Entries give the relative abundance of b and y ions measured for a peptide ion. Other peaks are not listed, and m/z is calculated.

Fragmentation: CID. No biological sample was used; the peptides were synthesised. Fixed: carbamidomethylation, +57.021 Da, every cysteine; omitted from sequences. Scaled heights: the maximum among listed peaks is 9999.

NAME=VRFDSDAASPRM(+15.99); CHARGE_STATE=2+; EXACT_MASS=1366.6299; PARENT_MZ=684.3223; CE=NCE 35
#mass	RelativeIntensity	Annotation
256.18	400	b2
324.66	300	y6^2
360.67	100	b6^2
403.25	300	b3
419.21	600	y3
475.22	300	b9^2
483.20	300	y9^2
506.24	400	y4
518.27	4799	b4
556.74	100	y10^2
577.28	400	y5
601.80	2900	b11^2
605.30	200	b5
634.79	1200	y11^2
648.31	7099	y6
720.33	9999	b6
763.34	200	y7
791.37	600	b7
850.37	3100	y8
862.41	700	b8
949.44	1600	b9
965.40	600	y9
1112.47	800	y10

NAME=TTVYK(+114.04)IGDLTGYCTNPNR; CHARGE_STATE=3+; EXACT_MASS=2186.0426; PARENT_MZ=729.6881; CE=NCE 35
#mass	RelativeIntensity	Annotation
289.16	200	y2
302.17	300	b3
354.19	200	b5^2
381.17	900	y6^2
386.21	4299	y3
439.24	100	b7^2
462.70	1100	y7^2
465.23	1100	b4
491.21	700	y8^2
496.76	200	b8^2
500.26	2600	y4
541.74	1400	y9^2
553.30	500	b9^2
598.28	1400	y10^2
601.31	3501	y5
603.82	1200	b10^2
632.33	600	b11^2
655.79	1500	y11^2
684.30	5800	y12^2
707.37	2199	b5
713.86	1500	b12^2
740.85	1000	y13^2
761.34	3501	y6
793.88	600	b13^2
820.46	3100	b6
844.40	1000	b14^2
861.92	3100	y14^2
877.48	1500	b7
901.42	1800	b15^2
924.40	1400	y7
943.45	7001	y15^2
949.95	400	b16^2
981.42	2800	y8
992.98	9999	y16^2
1006.97	300	b17^2
1043.50	300	y17^2
1082.47	800	y9
1105.59	800	b9
1195.55	200	y10
1206.64	600	b10
1263.66	300	b11
1310.58	100	y11
1426.72	200	b12

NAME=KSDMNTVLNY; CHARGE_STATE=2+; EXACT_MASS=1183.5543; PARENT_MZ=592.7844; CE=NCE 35
#mass	RelativeIntensity	Annotation
182.08	2099	y1
216.13	400	b2
296.12	5097	y2
331.16	200	b3
339.15	100	b6^2
388.68	500	b7^2
409.21	4599	y3
445.23	1200	b8^2
462.20	900	b4
502.25	7699	b9^2
508.28	1300	y4
576.24	1700	b5
609.32	600	y5
677.29	1400	b6
723.37	600	y6
776.36	9999	b7
854.41	200	y7
889.44	9999	b8
969.43	200	y8
1003.49	7001	b9

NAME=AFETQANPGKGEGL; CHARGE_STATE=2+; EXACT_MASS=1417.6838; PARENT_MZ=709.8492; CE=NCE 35
#mass	RelativeIntensity	Annotation
219.11	300	b2
318.17	200	y3
348.16	400	b3
375.19	800	y4
449.20	600	b4
503.28	800	y5
522.76	300	b10^2
536.28	300	y11^2
551.27	900	b11^2
560.30	800	y6
577.26	1500	b5
600.80	900	y12^2
615.79	9501	b12^2
644.30	4399	b13^2
648.30	2400	b6
657.36	9999	y7
674.33	800	y13^2
762.34	5097	b7
771.40	3701	y8
842.44	2800	y9
859.39	300	b8
916.42	600	b9
970.50	700	y10
1044.51	3798	b10
1071.54	1000	y11
1101.53	1000	b11
1200.59	400	y12
1230.57	2700	b12
1287.60	200	b13

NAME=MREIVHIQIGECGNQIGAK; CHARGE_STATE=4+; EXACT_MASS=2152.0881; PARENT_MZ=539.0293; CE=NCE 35
#mass	RelativeIntensity	Annotation
218.15	400	y2
258.66	200	y5^2
265.64	100	b4^2
275.17	3200	y3
315.68	400	y6^2
344.19	600	y7^2
374.21	300	b9^3
383.71	200	b6^2
388.26	2700	y4
393.22	400	b10^3
417.19	100	b3
424.21	2600	y8^2
436.24	1700	b11^3
488.73	200	y9^2
489.58	2700	b12^3
504.28	1300	b8^2
508.92	900	y14^3
516.31	2700	y5
517.24	1100	y10^2
530.28	5800	b4
546.60	400	b14^3
560.82	1500	b9^2
589.33	9999	b10^2
622.66	200	y17^3
626.98	3401	b16^3
629.34	300	b5
630.36	2500	y6
637.81	300	y12^2
645.99	2300	b17^3
653.85	5400	b11^2
669.67	2099	b18^3
674.69	100	y18^3
687.38	3701	y7
694.35	100	y13^2
733.87	3200	b12^2
762.88	1600	y14^2
812.42	600	y15^2
819.40	800	b14^2
847.41	400	y8
883.43	1999	b15^2
968.48	100	b17^2

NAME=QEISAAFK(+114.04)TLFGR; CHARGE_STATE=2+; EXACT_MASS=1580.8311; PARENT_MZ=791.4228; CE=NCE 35
#mass	RelativeIntensity	Annotation
232.14	2099	y2
258.11	700	b2
371.19	1600	b3
379.21	5800	y3
418.24	300	y6^2
458.22	300	b4
492.29	3501	y4
495.26	1000	b8^2
527.30	1000	y8^2
529.26	500	b5
545.78	2600	b9^2
562.81	1999	y9^2
593.34	9599	y5
600.30	2400	b6
602.32	400	b10^2
606.33	3000	y10^2
662.87	4099	y11^2
675.86	1100	b11^2
704.37	1000	b12^2
727.39	2099	y12^2
747.37	2099	b7
835.48	8197	y6
982.55	9999	y7
989.51	1899	b8
1053.58	7699	y8
1090.55	1100	b9
1124.62	2900	y9
1203.64	1800	b10
1211.65	5400	y10
1324.74	2099	y11
1350.71	1999	b11
1407.73	1000	b12
1453.78	200	y12